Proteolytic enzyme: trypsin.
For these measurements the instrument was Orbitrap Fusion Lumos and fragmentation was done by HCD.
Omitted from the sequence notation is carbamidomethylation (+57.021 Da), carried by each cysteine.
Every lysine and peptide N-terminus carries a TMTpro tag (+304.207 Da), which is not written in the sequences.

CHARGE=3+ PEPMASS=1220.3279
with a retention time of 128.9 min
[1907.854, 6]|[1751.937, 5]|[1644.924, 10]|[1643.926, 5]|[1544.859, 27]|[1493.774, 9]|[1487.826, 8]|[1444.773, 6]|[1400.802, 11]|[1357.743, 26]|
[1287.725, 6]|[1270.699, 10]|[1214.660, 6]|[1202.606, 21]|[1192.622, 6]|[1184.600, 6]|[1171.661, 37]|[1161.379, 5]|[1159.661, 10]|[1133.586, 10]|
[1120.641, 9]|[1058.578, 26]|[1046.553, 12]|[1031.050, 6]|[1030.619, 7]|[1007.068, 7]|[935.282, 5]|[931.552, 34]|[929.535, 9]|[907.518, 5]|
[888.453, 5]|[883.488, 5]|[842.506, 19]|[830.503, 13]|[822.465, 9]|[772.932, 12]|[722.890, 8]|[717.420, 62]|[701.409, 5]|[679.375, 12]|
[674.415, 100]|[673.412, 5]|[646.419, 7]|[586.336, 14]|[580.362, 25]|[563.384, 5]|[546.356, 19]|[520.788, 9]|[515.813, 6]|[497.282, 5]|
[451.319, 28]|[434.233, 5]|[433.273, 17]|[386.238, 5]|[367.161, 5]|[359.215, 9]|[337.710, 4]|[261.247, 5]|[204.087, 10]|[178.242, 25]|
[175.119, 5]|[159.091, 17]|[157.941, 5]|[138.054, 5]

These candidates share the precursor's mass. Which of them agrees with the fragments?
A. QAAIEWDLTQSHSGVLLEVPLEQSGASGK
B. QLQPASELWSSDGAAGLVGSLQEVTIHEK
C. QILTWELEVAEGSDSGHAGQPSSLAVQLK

(B)
Per candidate, the matched b and y ions number 3 for A, 27 for B and 4 for C.

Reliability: 0.99
Identified fragments: 674.415 is b(3) | 717.420 is y(3) | 1171.661 is b(8) | 931.552 is y(5) | 451.319 is y(1) | 1544.859 is y(11) | 1357.743 is b(9) | 1058.578 is b(7) | 580.362 is y(2) | 546.356 is b(2) | 842.506 is b(5) | 433.273 is b(1) | 159.091 is Imm-W | 830.503 is y(4) | 772.932 is y(11)++ | 1400.802 is y(9) | 1159.661 is y(7) | 1270.699 is y(8)-NH3 | 929.535 is b(6) | 822.465 is y(12)++ | 359.215 is y(3)++ | 1487.826 is y(10) | 1030.619 is y(6) | 646.419 is a(3) | 1007.068 is y(17)++ | 1287.725 is y(8) | 515.813 is y(6)++ | 1444.773 is b(10) | 1643.926 is y(12) | 907.518 is y(14)++